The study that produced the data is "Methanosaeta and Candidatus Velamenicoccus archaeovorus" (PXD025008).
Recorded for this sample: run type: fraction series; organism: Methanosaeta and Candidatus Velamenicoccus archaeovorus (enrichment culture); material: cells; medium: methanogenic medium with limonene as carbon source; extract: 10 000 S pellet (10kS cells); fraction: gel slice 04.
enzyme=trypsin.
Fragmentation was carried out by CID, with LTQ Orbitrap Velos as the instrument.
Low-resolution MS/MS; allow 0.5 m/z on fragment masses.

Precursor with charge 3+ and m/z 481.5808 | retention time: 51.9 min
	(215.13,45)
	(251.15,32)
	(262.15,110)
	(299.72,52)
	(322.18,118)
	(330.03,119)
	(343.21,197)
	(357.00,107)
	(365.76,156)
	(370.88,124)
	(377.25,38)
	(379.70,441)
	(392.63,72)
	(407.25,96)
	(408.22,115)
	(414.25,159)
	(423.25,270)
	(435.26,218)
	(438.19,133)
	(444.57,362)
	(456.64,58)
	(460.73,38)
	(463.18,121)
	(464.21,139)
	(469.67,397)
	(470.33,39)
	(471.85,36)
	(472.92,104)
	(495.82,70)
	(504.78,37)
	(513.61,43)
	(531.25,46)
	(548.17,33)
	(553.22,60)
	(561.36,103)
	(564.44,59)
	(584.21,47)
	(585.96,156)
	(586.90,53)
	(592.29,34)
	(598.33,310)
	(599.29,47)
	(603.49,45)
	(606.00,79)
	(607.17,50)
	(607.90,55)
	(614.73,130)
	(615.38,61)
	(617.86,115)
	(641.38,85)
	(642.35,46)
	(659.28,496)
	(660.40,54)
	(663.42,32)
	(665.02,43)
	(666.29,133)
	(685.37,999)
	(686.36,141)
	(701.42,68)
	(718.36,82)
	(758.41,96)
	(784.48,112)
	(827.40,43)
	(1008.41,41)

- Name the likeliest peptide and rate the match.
  VDTTNQVSYLFR (confident)

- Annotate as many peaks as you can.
  y5	685.37
b6	659.28
b7++	379.70
y4	598.33
b8++	423.25
y3	435.26
y5++	343.21
b8-H2O++	414.25
y5 isotope	686.36
y10++	614.73
b7-H2O++	370.88
b6++	330.03
y2	322.18
y6	784.48
b10++	561.36
b7	758.41
y6++	392.63
b9-H2O++	495.82
y9++	564.44
b6 isotope	660.40
y4++	299.72
y4 isotope	599.29
b5	531.25
b2	215.13
b8-H2O	827.40
b9	1008.41

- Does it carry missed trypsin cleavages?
  No, none.

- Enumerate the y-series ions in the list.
  y2, y3, y4, y5, y6, y9 and y10.